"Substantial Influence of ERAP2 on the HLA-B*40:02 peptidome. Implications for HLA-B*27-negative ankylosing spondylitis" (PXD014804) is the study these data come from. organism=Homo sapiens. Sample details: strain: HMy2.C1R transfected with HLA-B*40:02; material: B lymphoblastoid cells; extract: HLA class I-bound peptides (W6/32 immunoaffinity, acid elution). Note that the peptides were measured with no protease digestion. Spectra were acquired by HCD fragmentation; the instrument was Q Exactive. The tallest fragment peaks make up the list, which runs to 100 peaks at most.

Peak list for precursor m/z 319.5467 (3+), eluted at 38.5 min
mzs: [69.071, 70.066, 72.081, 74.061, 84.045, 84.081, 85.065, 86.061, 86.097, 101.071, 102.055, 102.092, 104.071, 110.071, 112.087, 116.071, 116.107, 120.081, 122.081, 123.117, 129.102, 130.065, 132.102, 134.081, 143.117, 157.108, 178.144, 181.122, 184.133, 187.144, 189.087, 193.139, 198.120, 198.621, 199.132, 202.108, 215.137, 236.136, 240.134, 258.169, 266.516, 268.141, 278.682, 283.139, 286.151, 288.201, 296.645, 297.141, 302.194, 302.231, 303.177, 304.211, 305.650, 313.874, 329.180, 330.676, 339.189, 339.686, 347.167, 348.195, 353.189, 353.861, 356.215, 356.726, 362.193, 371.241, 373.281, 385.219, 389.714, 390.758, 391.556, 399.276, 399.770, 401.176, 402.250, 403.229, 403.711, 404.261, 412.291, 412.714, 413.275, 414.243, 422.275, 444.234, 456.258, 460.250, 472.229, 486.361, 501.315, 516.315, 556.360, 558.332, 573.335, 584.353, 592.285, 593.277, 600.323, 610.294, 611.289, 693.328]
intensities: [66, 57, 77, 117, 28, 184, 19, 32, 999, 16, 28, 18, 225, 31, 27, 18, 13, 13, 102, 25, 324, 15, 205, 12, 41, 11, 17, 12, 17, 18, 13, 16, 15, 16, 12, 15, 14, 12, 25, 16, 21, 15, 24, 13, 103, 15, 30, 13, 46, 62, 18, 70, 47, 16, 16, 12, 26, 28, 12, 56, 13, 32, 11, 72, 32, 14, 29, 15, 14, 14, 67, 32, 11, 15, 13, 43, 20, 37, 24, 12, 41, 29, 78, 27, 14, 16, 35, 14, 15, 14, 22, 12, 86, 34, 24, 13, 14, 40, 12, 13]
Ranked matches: {"REKGIKLL": "confident, 99%"}
PTMs: none | Chemical formula: C43H81N13O11 | Bond coverage: 6 of 7 | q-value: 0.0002
Fragment annotation: 84.05 [imm. E-H2O], 84.08 [imm. K-NH3], 86.10 [imm. L/I], 102.06 [imm. E], 112.09 [imm. R-NH3], 132.10 [y(1)+], 187.14 [y(3)++], 198.62 [b(3)-H2O++], 236.14 [b(4)++], 268.14 [b(2)-H2O+], 286.15 [b(2)+], 313.87 [precursor-NH3+++], 356.73 [b(6)++], 373.28 [y(3)+], 404.26 [b(7)-H2O++], 412.29 [int GIKL], 414.24 [b(3)+], 486.36 [y(4)+], 556.36 [a(5)+], 584.35 [b(5)+]